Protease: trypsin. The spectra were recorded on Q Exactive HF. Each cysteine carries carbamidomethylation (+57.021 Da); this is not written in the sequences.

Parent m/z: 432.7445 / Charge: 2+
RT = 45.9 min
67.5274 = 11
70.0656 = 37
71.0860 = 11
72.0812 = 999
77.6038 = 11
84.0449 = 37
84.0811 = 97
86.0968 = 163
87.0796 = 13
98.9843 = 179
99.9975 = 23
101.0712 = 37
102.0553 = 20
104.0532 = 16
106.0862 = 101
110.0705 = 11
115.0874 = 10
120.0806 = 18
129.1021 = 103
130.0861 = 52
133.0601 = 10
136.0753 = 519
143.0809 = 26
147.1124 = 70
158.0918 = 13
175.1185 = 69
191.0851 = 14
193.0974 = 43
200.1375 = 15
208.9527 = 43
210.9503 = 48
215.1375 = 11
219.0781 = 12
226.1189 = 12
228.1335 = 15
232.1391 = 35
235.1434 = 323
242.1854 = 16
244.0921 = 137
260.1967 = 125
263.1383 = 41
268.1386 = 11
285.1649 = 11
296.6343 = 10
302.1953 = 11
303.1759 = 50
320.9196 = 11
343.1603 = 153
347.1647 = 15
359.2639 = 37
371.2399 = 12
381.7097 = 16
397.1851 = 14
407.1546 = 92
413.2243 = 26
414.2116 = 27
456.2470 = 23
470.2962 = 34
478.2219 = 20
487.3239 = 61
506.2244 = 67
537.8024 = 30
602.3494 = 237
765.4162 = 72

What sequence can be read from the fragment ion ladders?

Precursor record: m/z 432.7445 | charge 2+ | neutral mass 863.474 Da.

The y ladder begins at 19.018 (water plus a proton) and is read from the C-terminus:
y1 147.1124: +128.0946 = K
y2 260.1967: +113.0843 = L/I
y3 359.2639: +99.0672 = V
y4 487.3239: +128.0600 = Q
y5 602.3494: +115.0255 = D
y6 765.4162: +163.0668 = Y
From the last y ion to the whole peptide (MH+): 99.07 = V

From a start of one proton (1.007), the b ions read from the N-terminal end:
b2 263.1383: +262.1310 = a gap that fits V + Y (order open)
b4 506.2244: +243.0861 = a gap that fits D + Q, or E + N, or G + W (order open)
How far from the last b ion to MH+ minus water? 340.25 = a gap that this step does not resolve

Match: VYDQVLK, calculated mass 863.475 Da. Note that the steps do not separate L from I.

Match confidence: confident, 99%
Ions assigned: 72.0812 immonium V | 136.0753 immonium Y | 235.1434 a2 | 602.3494 y5 | 86.0968 immonium L/I | 343.1603 int DQV | 244.0921 int DQ | 260.1967 y2 | 129.1021 y1-H2O | 84.0811 immonium K-NH3 | 407.1546 int YDQ | 765.4162 y6 | 147.1124 y1 | 506.2244 b4 | 487.3239 y4 | 130.0861 y1-NH3 | 263.1383 b2 | 101.0712 immonium Q | 359.2639 y3 | 84.0449 immonium Q-NH3 | 470.2962 y4-NH3 | 456.2470 int DQVL | 242.1854 y2-H2O | 228.1335 int QV | 200.1375 int QV-CO